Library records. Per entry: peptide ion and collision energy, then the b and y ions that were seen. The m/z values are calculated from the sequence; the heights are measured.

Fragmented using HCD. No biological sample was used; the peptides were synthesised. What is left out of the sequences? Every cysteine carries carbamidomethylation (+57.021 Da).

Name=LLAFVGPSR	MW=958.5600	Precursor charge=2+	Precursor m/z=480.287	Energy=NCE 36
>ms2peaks
    175.119:9% y1
    227.175:46% b2
    298.213:15% b3
    359.204:8% y3
    416.225:54% y4
    515.294:42% y5
    662.362:38% y6
    733.399:100% y7
    846.483:11% y8

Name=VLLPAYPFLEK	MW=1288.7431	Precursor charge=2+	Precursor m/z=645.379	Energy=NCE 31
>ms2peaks
    147.113:4% y1
    213.160:100% b2
    276.155:2% y2
    326.244:8% b3
    389.239:3% y3
    398.716:1% y6++
    482.761:83% y8++
    536.308:1% y4
    539.303:13% y9++
    633.361:36% y5
    796.424:19% y6
    867.461:15% y7
    964.514:83% y8
    1077.598:10% y9

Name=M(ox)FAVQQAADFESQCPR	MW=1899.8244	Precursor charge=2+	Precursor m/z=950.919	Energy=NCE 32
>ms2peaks
    175.119:2% y1
    272.172:16% y2
    295.111:81% b2
    366.148:100% b3
    432.202:10% y3
    465.217:15% b4
    560.261:6% y4
    593.275:5% b5
    647.293:30% y5
    721.334:2% b6
    776.336:15% y6
    792.371:2% b7
    923.404:52% y7
    1038.431:34% y8
    1109.468:59% y9
    1180.505:65% y10
    1308.564:47% y11
    1436.622:52% y12
    1535.691:30% y13
    1606.728:10% y14

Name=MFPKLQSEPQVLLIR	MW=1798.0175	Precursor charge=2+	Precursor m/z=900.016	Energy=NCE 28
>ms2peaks
    175.119:3% y1
    279.116:4% b2
    288.203:2% y2
    401.287:2% y3
    504.264:2% b4
    514.371:2% y4
    617.348:8% b5
    712.435:3% y12++
    745.407:4% b6
    760.962:100% y13++
    832.439:1% b7
    834.496:6% y14++
    838.551:19% y7
    961.481:3% b8
    967.594:5% y8
    1054.625:15% y9
    1182.684:18% y10
    1295.768:15% y11
    1423.863:2% y12
    1520.916:4% y13

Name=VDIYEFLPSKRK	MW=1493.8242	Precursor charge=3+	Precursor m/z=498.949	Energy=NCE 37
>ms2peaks
    215.103:14% b2
    303.214:3% y2
    308.200:11% y5++
    328.187:2% b3
    364.742:3% y6++
    431.309:2% y3
    438.277:2% y7++
    502.798:3% y8++
    518.341:7% y4
    584.330:8% y9++
    615.394:100% y5
    698.385:1% y11++
    728.478:21% y6
    875.546:33% y7
    1004.589:23% y8
    1167.652:11% y9

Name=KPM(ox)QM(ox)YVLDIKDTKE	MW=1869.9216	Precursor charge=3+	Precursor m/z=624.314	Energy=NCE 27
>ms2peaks
    148.060:100% y1
    324.646:23% b5++
    367.208:69% y6++
    377.203:54% y3
    406.177:38% b6++
    424.722:8% y7++
    455.712:15% b7++
    481.264:23% y8++
    569.767:8% b9++
    620.325:23% y5
    648.284:38% b5
    733.409:15% y6
    747.870:62% b12++
    798.394:15% b13++
    811.348:54% b6
    848.436:46% y7
    862.442:31% b14++
    871.921:15% y14++
    910.416:23% b7
    961.520:62% y8
    1138.527:23% b9

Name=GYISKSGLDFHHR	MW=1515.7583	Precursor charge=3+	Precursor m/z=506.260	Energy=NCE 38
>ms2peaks
    156.593:2% y2++
    175.119:59% y1
    221.092:37% b2
    225.122:28% y3++
    298.656:21% y4++
    312.178:64% y2
    334.176:6% b3
    356.170:7% y5++
    412.712:7% y6++
    421.208:3% b4
    441.222:10% y7++
    449.237:40% y3
    484.738:34% y8++
    548.786:23% y9++
    592.302:37% y10++
    596.305:68% y4
    636.335:2% b6
    648.844:8% y11++
    711.332:46% y5
    824.416:11% y6
    881.438:41% y7
    921.468:3% b9
    968.470:100% y8
    1096.565:5% y9
    1183.597:3% y10

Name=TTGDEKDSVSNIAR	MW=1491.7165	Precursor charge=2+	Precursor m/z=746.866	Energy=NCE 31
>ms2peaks
    175.119:13% y1
    203.103:22% b2
    246.156:11% y2
    260.124:2% b3
    359.240:5% y3
    375.151:19% b4
    473.283:8% y4
    495.272:19% y9++
    504.194:13% b5
    559.794:25% y10++
    560.315:45% y5
    617.307:19% y11++
    632.289:6% b6
    645.818:64% y12++
    659.383:17% y6
    696.342:35% y13++
    834.348:4% b8
    861.442:100% y8
    933.416:7% b9
    989.537:43% y9
    1118.580:25% y10
    1134.491:3% b11
    1233.607:6% y11
    1247.575:3% b12
    1290.628:29% y12
    1318.612:2% b13
    1391.676:1% y13

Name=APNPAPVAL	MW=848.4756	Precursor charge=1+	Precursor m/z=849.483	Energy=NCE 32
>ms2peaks
    169.097:18% b2
    203.139:5% y2
    283.140:35% b3
    302.207:2% y3
    380.193:55% b4
    399.260:100% y4
    451.230:91% b5
    470.297:7% y5
    548.283:4% b6
    567.350:49% y6
    647.351:16% b7
    681.393:5% y7
    718.388:11% b8
    778.446:4% y8